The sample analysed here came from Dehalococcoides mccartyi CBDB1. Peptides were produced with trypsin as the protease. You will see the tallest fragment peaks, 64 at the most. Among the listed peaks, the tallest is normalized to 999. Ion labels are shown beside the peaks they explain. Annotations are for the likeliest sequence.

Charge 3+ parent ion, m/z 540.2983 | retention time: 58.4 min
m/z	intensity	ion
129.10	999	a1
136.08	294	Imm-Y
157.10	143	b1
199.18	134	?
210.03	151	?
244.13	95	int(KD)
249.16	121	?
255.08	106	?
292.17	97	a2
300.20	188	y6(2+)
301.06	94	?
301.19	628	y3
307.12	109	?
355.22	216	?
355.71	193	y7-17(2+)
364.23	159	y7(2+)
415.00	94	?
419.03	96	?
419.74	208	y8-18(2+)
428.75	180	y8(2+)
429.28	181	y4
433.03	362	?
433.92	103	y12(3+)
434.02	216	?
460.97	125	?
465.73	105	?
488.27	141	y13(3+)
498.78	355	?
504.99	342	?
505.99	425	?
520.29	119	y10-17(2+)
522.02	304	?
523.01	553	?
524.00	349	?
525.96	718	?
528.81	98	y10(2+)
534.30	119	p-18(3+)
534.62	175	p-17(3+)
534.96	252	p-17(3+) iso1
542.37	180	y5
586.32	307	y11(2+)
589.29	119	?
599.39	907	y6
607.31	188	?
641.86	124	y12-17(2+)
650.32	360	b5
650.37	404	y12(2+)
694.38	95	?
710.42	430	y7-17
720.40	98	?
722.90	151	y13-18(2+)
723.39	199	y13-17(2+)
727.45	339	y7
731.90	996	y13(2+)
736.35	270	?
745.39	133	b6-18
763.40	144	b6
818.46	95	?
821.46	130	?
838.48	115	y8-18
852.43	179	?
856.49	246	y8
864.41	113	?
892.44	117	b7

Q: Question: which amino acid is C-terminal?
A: K (lysine).

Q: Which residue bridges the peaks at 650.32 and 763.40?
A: The step is 113.08; leucine or isoleucine (L/I) has residue mass 113.08 and matches it.

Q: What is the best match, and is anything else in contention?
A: [Carbamyl]-IYKDSIEQGLKPGK, probability 85%